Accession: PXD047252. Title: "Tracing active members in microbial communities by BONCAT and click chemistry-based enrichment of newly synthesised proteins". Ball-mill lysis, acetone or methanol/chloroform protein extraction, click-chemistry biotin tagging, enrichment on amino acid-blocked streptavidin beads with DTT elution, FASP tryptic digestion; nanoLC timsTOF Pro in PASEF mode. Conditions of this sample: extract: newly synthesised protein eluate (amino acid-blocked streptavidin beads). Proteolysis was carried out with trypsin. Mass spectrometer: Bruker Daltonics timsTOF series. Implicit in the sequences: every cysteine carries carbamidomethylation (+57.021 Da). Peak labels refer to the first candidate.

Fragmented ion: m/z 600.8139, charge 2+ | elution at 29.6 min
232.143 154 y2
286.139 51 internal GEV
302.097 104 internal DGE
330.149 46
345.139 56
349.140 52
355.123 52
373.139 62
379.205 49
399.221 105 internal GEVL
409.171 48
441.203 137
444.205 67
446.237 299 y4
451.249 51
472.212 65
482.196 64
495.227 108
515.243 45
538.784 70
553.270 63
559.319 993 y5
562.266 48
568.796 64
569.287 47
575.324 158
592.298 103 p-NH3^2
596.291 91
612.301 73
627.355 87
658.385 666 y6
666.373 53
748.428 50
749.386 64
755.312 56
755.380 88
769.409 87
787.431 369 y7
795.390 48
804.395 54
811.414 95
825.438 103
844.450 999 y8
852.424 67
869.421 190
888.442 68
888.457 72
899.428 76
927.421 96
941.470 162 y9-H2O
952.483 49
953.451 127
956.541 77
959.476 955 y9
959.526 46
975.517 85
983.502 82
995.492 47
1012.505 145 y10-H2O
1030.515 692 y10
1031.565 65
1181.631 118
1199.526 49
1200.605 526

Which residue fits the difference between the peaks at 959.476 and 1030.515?
Measured gap 71.039 versus residue mass 71.037: a match to alanine (A).

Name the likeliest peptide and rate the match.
{"GLADGEVLVDGR": 0.99}

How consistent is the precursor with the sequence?
Computed m/z 600.8146, giving -1.1 ppm error.